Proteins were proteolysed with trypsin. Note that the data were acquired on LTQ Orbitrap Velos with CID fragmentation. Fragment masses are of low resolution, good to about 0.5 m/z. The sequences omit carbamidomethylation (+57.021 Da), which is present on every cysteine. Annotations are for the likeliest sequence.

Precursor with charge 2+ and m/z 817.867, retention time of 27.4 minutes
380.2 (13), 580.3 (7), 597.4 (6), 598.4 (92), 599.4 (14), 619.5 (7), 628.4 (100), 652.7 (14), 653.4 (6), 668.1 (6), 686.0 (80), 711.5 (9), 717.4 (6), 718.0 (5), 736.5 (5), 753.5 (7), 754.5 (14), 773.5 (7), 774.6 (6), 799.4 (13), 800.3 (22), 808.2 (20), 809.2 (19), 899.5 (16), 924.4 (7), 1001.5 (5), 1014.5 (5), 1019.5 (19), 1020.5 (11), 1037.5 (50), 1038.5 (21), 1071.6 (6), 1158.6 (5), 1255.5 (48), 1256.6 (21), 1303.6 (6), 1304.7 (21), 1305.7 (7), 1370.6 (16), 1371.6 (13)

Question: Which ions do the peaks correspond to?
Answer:
* 380.2 = b3
* 580.3 = y5-H2O
* 598.4 = y5
* 599.4 = y5 isotope
* 619.5 = y12-H2O^2+
* 628.4 = y12^2+
* 686.0 = y13^2+
* 711.5 = y6
* 736.5 = b7
* 899.5 = y8
* 924.4 = b9
* 1014.5 = y9
* 1019.5 = b10-H2O
* 1020.5 = b10-H2O isotope
* 1037.5 = b10
* 1038.5 = b10 isotope
* 1071.6 = y10
* 1158.6 = y11
* 1255.5 = y12
* 1256.6 = y12 isotope
* 1370.6 = y13
* 1371.6 = y13 isotope

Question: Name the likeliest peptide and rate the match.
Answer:
1. TYDPSGDSTLPTCSK(+6) | high, 99%

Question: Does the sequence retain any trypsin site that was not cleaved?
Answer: Missed sites: 0.